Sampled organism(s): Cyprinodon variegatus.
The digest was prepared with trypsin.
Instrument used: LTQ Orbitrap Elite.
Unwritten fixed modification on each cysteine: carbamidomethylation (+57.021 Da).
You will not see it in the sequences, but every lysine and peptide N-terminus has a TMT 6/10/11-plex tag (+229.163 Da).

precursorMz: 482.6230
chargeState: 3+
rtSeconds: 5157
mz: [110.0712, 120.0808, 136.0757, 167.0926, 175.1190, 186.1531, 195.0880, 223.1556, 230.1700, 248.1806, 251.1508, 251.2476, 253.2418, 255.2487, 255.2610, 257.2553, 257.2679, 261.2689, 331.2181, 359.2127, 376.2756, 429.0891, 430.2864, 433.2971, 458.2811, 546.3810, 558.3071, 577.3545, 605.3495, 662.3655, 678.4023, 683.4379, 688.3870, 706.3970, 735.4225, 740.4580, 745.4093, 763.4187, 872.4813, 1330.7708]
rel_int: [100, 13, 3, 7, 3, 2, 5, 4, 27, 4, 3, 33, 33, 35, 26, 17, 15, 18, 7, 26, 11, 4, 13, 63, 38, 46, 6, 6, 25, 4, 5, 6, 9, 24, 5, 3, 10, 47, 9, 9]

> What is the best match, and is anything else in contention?
1. EVFTGHLGK (prob. 99%)

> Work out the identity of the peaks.
376.28 -> y1, 433.30 -> y2, 546.38 -> y3, 683.44 -> y4, 740.46 -> y5, 359.21 -> b1, 458.28 -> b2, 605.35 -> b3, 706.40 -> b4, 763.42 -> b5, 688.39 -> b4-H2O, 745.41 -> b5-H2O, 331.22 -> a1, 430.29 -> a2, 577.35 -> a3, 678.40 -> a4, 735.42 -> a5, 167.09 -> GH-CO internal, 195.09 -> GH internal, 223.16 -> HL-CO internal, 251.15 -> HL internal, 110.07 -> imm(H), 120.08 -> imm(F), 230.17 -> intact tag

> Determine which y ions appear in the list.
y1, y2, y3, y4 and y5.

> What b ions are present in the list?
b1, b2, b3, b4 and b5.

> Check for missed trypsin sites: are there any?
None present.

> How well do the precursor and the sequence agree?
Against the calculated m/z of 482.6221, the error is +1.9 ppm.